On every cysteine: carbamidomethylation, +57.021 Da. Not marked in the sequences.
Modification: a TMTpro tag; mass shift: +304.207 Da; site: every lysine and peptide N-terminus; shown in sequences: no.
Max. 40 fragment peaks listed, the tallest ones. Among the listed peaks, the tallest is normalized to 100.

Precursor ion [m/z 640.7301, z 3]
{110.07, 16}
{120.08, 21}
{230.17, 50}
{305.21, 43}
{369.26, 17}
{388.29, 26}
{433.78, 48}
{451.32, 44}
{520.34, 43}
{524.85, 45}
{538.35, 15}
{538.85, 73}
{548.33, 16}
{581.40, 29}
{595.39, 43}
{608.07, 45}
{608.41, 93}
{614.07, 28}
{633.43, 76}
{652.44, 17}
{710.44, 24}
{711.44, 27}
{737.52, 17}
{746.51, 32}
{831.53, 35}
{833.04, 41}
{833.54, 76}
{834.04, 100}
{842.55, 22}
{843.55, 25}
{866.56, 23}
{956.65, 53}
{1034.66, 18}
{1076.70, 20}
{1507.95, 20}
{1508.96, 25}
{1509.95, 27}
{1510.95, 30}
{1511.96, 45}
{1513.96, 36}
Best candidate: KEPLIIS[Phospho]K
Est. probability: 0.65
Other candidates: KEPLILS[Phospho]K 0.35
Assigned peaks for the first candidate: 305.21 = intact tag, 369.26 = b1^2+, 433.78 = b2^2+, 451.32 = y1, 520.34 = y2-98, 538.85 = b4^2+, 595.39 = b5^2+, 608.07 = precursor-98^3+, 608.41 = precursor-98^3+ iso1, 633.43 = y3-98, 737.52 = b1, 746.51 = y4-98, 866.56 = b2, 956.65 = y6-98, 1076.70 = b4

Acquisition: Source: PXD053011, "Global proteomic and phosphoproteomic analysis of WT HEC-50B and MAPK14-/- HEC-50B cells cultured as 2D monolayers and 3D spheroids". Species: Homo sapiens. The digest was prepared with trypsin. Recorded with HCD fragmentation (instrument: Orbitrap Exploris 480).